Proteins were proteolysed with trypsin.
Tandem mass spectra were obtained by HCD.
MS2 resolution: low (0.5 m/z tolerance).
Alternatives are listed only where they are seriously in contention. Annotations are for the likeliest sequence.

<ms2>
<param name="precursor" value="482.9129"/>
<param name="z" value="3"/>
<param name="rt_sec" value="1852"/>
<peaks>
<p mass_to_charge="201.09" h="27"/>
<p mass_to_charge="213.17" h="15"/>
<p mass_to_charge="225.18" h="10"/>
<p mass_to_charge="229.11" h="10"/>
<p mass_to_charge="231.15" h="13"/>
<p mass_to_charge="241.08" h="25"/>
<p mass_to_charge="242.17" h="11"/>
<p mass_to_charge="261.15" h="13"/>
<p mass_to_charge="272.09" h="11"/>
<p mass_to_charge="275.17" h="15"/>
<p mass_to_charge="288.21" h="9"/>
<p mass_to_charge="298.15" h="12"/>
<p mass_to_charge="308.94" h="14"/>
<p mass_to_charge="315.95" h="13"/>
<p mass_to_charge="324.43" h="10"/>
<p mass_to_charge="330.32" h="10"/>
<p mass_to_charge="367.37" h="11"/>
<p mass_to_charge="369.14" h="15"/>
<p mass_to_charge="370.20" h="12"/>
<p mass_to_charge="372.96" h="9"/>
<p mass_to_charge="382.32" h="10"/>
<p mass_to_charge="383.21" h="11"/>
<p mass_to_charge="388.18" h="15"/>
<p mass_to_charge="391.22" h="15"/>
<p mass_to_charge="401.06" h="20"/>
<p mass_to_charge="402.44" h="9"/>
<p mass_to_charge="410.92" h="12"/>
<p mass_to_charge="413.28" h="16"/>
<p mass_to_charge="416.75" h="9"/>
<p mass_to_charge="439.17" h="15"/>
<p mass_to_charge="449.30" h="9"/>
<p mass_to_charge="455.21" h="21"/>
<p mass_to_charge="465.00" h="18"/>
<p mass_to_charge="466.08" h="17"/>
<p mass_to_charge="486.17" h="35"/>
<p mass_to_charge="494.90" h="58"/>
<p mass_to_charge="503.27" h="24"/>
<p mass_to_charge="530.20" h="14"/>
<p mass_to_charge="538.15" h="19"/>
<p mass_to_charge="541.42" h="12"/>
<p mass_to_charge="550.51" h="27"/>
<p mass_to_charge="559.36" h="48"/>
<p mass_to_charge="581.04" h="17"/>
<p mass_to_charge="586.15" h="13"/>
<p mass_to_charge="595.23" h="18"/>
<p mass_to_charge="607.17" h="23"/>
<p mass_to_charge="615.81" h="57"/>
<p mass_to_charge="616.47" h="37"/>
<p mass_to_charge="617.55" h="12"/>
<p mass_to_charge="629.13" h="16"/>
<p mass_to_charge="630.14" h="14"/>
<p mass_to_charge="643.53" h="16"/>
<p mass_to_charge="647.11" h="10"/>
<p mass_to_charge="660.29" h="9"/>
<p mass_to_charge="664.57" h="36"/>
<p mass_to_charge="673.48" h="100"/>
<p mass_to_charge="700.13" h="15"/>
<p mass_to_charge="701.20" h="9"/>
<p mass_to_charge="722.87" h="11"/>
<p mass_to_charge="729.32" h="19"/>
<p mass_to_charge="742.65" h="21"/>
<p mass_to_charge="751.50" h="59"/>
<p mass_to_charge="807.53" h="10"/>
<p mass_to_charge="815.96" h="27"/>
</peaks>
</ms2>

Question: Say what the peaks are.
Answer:
y2 +KK: 275.17
y3 +L: 388.18
y4 +D: 503.27
y5 +L: 616.47
y6 +L: 729.32
y10^2+: 595.23
b5: 647.11
b9^2+: 530.20
b2-NH3: 241.08
b5-H2O: 629.13
y7^2+ or b3-NH3: 401.06
y5 isotope: 617.55

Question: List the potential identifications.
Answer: QEC(+57.02)NDALLDLKK (confidence 99%)

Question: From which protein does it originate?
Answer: Galactokinase (galK, P39574), residues 229 to 240.